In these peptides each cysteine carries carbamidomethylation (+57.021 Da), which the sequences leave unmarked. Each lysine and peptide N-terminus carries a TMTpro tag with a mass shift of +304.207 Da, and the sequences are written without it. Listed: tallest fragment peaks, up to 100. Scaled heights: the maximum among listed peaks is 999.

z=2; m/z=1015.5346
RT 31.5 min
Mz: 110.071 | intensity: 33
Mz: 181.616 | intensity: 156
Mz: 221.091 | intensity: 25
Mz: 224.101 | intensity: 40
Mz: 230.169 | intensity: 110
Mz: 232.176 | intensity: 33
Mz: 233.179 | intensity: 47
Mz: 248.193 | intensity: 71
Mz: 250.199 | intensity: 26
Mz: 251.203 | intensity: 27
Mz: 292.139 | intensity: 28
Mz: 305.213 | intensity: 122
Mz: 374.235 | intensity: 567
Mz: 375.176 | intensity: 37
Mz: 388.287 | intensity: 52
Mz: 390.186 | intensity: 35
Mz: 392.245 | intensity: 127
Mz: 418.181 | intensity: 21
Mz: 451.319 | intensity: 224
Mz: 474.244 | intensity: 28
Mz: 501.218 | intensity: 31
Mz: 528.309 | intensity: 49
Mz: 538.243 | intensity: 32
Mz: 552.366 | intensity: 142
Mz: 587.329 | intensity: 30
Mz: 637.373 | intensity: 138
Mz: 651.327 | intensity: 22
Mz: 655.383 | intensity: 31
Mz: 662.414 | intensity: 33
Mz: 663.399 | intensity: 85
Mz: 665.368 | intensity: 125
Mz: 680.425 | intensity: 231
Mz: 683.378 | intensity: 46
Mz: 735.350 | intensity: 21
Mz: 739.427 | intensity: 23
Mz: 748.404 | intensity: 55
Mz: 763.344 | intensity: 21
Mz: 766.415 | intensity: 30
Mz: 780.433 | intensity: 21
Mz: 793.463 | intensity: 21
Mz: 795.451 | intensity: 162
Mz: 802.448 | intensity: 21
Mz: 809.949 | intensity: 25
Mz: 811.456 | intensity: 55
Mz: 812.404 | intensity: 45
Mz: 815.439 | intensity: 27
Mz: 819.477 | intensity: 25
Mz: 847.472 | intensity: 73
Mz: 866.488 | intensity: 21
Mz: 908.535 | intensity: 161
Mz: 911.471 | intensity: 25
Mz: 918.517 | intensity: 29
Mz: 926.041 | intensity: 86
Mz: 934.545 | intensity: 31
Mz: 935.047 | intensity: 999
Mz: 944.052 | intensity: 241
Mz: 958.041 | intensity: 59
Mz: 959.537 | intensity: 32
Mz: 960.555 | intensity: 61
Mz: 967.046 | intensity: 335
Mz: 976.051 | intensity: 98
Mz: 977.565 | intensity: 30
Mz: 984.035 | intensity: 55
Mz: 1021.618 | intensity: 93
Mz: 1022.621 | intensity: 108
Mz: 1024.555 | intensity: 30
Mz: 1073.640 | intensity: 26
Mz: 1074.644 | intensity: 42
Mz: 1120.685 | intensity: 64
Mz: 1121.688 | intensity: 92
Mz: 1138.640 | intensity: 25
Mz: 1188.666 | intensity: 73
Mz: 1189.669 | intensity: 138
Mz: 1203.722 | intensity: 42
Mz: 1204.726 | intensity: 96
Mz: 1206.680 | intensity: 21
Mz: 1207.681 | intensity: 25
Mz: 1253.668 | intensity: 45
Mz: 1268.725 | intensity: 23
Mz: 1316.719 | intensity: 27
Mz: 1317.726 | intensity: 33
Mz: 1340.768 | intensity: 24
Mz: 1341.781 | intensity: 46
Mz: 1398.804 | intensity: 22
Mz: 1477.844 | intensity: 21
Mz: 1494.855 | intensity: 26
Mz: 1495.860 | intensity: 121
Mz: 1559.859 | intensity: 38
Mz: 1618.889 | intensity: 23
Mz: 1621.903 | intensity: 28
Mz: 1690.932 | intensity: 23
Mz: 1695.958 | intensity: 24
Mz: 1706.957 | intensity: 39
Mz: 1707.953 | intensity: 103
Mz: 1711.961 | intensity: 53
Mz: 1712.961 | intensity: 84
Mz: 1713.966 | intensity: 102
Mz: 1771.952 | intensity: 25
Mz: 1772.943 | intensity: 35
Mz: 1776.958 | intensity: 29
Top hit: S(+79.97)PGHM(+15.99)VILDQTK
Confidence: 99%
Modifications: phosphorylation on S1 and oxidation on M5
Elemental formula: C73[13C]14H147N18[15N]4O28PS
Calculated mass: 2029.0565 Da
Mass error: -0.9 ppm
Backbone bonds with an ion: 8 of 11
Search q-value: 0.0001
Source protein: SAFB-like transcription modulator (SLTM, Q9NWH9)
Taxon: Homo sapiens
Precursor neutral mass: 2029.055 Da
Labelled peaks: 110.071 (immonium H), 292.139 (PGH internal), 305.213 (intact tag), 451.319 (y1), 528.309 (b3-98), 538.243 (PGHM(+15.99)V internal), 552.366 (y2), 651.327 (PGHM(+15.99)VI internal), 662.414 (y3-18), 663.399 (y3-17), 665.368 (b4-98), 680.425 (y3), 735.350 (a4), 763.344 (b4), 795.451 (y4), 812.404 (b5-98), 908.535 (y5), 911.471 (b6-98), 1021.618 (y6), 1022.621 (y6 M+1), 1024.555 (b7-98), 1120.685 (y7), 1203.722 (y8-64), 1494.855 (y11-64)

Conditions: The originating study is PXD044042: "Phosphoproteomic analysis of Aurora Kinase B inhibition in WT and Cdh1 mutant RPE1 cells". The material is from Homo sapiens. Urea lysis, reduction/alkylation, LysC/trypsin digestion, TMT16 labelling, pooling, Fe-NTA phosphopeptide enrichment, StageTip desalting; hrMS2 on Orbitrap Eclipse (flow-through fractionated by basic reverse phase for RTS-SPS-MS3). The sample: strain: RPE1; material: cells; tmt mix: wild type and Cdh1 mutant, barasertib and untreated. Proteins were digested with trypsin. The mass spectrometer used was Orbitrap Eclipse, with HCD as the fragmentation method.